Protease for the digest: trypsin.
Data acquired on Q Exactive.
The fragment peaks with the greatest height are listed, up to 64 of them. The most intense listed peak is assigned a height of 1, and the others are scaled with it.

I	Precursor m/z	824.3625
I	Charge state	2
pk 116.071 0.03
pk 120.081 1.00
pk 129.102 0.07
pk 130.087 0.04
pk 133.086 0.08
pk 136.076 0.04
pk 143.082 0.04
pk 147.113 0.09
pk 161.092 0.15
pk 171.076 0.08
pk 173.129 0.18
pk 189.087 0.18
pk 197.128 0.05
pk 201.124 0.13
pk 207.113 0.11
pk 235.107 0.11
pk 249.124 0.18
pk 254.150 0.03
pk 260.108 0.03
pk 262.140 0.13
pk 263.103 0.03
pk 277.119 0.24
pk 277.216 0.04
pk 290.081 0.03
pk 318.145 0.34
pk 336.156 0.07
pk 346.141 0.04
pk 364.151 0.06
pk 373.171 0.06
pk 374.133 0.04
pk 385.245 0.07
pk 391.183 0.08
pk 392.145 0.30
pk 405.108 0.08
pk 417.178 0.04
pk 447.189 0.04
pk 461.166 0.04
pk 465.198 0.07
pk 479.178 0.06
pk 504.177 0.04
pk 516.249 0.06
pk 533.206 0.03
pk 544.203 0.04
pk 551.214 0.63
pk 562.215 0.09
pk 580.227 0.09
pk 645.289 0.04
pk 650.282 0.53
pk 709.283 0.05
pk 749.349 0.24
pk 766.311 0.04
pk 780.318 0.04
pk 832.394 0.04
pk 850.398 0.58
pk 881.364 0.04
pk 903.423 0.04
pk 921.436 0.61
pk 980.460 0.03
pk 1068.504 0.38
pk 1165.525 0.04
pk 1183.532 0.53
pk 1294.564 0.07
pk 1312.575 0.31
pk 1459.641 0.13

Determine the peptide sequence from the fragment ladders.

The uncharged mass of the precursor at m/z 824.3625 (2+) is 1646.710 Da.

From the C-terminus, the y series, with water plus one proton (19.018) as its origin:
y1 147.113: +128.095 = K
y2 262.140: +115.027 = D
y3 391.183: +129.043 = E
y4 551.214: +160.031 = C(+57.02)
y5 650.282: +99.068 = V
y6 749.349: +99.067 = V
y7 850.398: +101.049 = T
y8 921.436: +71.038 = A
y9 1068.504: +147.068 = F
y10 1183.532: +115.028 = D
y11 1312.575: +129.043 = E
y12 1459.641: +147.066 = F
Gap from the last y ion to MH+: 188.08 = tentatively G + M, or S + T, order unknown

b ladder from the N-terminus, baseline proton = 1.007:
b2 189.087: +188.080 = tentatively G + M, or S + T, order unknown
b3 336.156: +147.069 = F
b4 465.198: +129.042 = E
b5 580.227: +115.029 = D

Together the steps give <gap 188.080>FEDFATVVC(+57.02)EDK, with each open stretch written as its mass.

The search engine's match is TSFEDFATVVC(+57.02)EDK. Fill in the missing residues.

188.080: TS, 188.080 by calculation
Total: 1646.713 Da calculated, 1646.710 Da from the precursor.

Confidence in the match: 99%
Ions assigned: immonium F at 120.081, y(1)-H2O at 129.102, y(1)-NH3 at 130.087, y(1) at 147.113, a(2) at 161.092, b(2)-H2O at 171.076, int TV-CO at 173.129, b(2) at 189.087, int TV at 201.124, int SF-CO at 207.113, int SF at 235.107, int FE-CO at 249.124, int VC(+57.02) at 260.108, y(2) at 262.140, int DF at 263.103, int FE at 277.119, int C(+57.02)E at 290.081, b(3)-H2O at 318.145, b(3) at 336.156, int SFE-H2O at 346.141, int SFE at 364.151, y(3)-H2O at 373.171, int FED-H2O at 374.133, y(3) at 391.183, int FED at 392.145, int C(+57.02)ED at 405.108, b(4)-H2O at 447.189, b(4) at 465.198, int SFED at 479.178, int VC(+57.02)ED at 504.177, y(4)-H2O at 533.206, y(4) at 551.214, b(5)-H2O at 562.215, b(5) at 580.227, y(5) at 650.282, b(6)-H2O at 709.283, y(6) at 749.349, b(7)-H2O at 780.318, y(7)-H2O at 832.394, y(7) at 850.398, b(8)-H2O at 881.364, y(8)-H2O at 903.423, y(8) at 921.436, y(9) at 1068.504, y(10)-H2O at 1165.525, y(10) at 1183.532, y(11)-H2O at 1294.564, y(11) at 1312.575, y(12) at 1459.641